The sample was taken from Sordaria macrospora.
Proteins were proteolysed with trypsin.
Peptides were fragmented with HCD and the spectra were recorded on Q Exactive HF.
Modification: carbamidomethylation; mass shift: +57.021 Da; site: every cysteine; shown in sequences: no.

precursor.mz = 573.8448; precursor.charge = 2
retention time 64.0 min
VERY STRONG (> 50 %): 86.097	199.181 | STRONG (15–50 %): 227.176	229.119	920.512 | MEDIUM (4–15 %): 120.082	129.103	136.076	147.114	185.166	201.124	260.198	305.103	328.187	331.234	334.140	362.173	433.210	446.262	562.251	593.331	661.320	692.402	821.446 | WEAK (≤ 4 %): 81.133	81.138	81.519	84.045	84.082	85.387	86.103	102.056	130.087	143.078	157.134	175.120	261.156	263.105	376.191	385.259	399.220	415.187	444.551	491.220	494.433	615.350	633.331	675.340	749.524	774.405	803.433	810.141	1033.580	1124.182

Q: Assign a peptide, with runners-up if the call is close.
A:
1. IIVEVFDALK	confident, 99%

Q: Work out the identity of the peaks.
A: 86.097 = Imm-L/I; 199.181 = a2; 920.512 = y8; 227.176 = b2; 229.119 = internal VE; 821.446 = y7; 692.402 = y6; 593.331 = y5; 331.234 = y3; 120.082 = Imm-F; 201.124 = internal VE-CO; 334.140 = internal FDA; 129.103 = y1-H2O; 147.114 = y1; 446.262 = y4; 260.198 = y2; 433.210 = internal VFDA; 362.173 = internal VFD; 328.187 = internal VEV; 84.082 = Imm-K-NH3; 130.087 = y1-NH3; 803.433 = y7-H2O; 263.105 = internal FD; 84.045 = Imm-E-H2O; 102.056 = Imm-E; 376.191 = internal EVF